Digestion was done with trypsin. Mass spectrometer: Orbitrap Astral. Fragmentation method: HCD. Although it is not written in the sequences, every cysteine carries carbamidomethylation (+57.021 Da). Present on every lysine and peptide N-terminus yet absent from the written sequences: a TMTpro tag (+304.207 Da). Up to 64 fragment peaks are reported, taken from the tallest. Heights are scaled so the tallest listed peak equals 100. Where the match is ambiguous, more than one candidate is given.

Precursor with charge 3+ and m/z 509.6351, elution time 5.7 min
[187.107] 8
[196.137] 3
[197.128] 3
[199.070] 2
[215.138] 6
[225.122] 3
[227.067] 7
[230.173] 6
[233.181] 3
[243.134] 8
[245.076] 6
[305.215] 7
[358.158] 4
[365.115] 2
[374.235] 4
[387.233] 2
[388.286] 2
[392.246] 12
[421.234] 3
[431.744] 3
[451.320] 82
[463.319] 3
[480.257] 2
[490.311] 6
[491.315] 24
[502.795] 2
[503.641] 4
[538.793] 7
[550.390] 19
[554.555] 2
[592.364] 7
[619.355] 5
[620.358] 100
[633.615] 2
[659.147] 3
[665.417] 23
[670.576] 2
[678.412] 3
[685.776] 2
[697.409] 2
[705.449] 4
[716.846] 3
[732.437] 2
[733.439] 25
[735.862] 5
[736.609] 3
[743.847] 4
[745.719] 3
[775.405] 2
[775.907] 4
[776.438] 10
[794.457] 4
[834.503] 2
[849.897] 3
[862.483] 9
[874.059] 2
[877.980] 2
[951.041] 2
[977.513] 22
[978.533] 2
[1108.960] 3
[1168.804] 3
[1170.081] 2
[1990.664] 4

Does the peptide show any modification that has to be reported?
None.

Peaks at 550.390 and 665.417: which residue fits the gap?
Observed difference: 115.027. Matching residue: aspartate (D). Residue mass: 115.027.

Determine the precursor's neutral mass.
1525.883 Da = 3 × (m/z − 1.00728).

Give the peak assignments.
451.32 (y1+), 550.39 (y2+), 665.42 (y3+), 794.46 (y4+), 392.25 (b1+), 491.32 (b2+), 620.36 (b3+), 733.44 (b4+), 862.48 (b5+), 977.51 (b6+), 463.32 (a2+), 592.36 (a3+), 705.45 (a4+), 215.14 (int(EL-CO)), 225.12 (int(EL-H2O)), 227.07 (int(ED-H2O)), 243.13 (int(EL)), 245.08 (int(ED)), 358.16 (int(LED)), 305.22 (whole tag)

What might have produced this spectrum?
#1 SVELEDVK (99%)

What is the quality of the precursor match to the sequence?
Compared with the calculated m/z (509.6356), the error amounts to -0.9 ppm.

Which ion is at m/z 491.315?
The signal at m/z 491.315 corresponds to b2+, namely the first 2 residues (SV), charge 1+.

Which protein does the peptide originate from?
AP-1 complex subunit mu-2 (AP1M2, Q9Y6Q5), residues 230 to 237; number of other genes with the same peptide: 1.

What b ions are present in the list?
b1, b2, b3, b4, b5 and b6.